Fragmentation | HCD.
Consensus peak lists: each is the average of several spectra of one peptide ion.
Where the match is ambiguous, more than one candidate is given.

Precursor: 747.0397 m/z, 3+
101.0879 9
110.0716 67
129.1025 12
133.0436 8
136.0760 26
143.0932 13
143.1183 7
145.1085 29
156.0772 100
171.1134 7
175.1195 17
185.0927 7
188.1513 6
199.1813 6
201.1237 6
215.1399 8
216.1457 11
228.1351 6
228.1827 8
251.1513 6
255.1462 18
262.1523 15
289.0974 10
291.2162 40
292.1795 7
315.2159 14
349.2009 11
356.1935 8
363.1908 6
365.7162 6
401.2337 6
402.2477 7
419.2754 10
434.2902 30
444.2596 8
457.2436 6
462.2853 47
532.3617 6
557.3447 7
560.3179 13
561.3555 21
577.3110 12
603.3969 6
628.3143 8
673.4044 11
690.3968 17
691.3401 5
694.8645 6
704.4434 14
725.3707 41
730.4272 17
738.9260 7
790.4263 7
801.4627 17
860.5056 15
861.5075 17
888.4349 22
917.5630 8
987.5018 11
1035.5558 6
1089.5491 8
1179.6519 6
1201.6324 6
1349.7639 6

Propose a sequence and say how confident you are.
[iTRAQ4plex]-SLSQLGAC[Carbamidomethyl]QYVYPGATHSR
Certainty: 0.99
Could also be: none found

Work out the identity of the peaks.
  110.0716 Imm-H
  133.0436 Imm-C(cam)
  136.0760 Imm-Y
  145.1085 whole tag
  175.1195 y1
  262.1523 y2
  289.0974 internal GAC[Carbamidomethyl]
  363.1908 y7(2+)
  560.3179 b4
  628.3143 y6
  673.4044 b5
  725.3707 y7
  730.4272 b6
  801.4627 b7
  888.4349 y8
  987.5018 y9
  1089.5491 b9

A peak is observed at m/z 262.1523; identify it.
That's y2 at m/z 262.1523, in other words the last 2 residues (SR), charge 1+.

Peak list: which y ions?
y1, y2, y6, y7, y8 and y9.

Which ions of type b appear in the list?
b4, b5, b6, b7 and b9.